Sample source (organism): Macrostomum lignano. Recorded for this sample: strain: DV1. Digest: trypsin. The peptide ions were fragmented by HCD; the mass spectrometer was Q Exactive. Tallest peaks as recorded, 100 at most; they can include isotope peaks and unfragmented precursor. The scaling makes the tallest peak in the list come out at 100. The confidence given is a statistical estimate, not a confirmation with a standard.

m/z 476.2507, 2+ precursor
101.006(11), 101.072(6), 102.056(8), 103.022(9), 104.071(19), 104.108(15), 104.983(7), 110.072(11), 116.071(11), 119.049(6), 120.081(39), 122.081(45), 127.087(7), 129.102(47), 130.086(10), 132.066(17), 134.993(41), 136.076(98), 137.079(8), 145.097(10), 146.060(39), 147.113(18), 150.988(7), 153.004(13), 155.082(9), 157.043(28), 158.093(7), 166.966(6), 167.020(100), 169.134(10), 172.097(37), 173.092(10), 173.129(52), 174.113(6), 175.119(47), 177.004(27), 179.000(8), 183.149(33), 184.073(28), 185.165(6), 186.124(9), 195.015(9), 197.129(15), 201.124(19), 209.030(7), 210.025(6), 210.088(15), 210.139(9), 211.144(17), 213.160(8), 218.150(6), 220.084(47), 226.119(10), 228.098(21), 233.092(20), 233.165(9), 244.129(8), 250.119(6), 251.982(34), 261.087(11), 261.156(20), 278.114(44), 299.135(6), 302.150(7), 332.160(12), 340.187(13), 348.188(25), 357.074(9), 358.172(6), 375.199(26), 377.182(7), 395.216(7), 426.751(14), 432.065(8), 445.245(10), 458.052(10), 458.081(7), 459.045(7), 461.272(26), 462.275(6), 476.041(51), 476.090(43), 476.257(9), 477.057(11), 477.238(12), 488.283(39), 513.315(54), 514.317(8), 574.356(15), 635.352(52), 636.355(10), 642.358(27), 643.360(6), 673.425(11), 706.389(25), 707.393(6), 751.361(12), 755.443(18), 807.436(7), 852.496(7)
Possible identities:
#1 GSTAFLAER, 99%
Formula: C41H66N12O14
Backbone bonds with an ion: 6 of 8
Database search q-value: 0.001
Order not fixed by the main ion series: G1-S2, A7-E8
Peak assignments:
- y1 +R, 175.119
- y3 +AE, 375.199
- y4 +L, 488.283
- y5 +F, 635.352
- y6 +A, 706.389
- y7 +T, 807.436
- y1-NH3, 158.093
- y3-NH3, 358.172
- y7-H2O^2+, 395.216
- b3-H2O, 228.098
- b4-H2O, 299.135
- immonium E, 102.056
- immonium F, 120.081
- y5 iso1, 636.355
- y6 iso1, 707.393
Further peaks fit a co-eluting peptide: VPIEPGLAR [z=2] - b2 197.129, y5 513.315, y6 642.358, y7 755.443, y8 852.496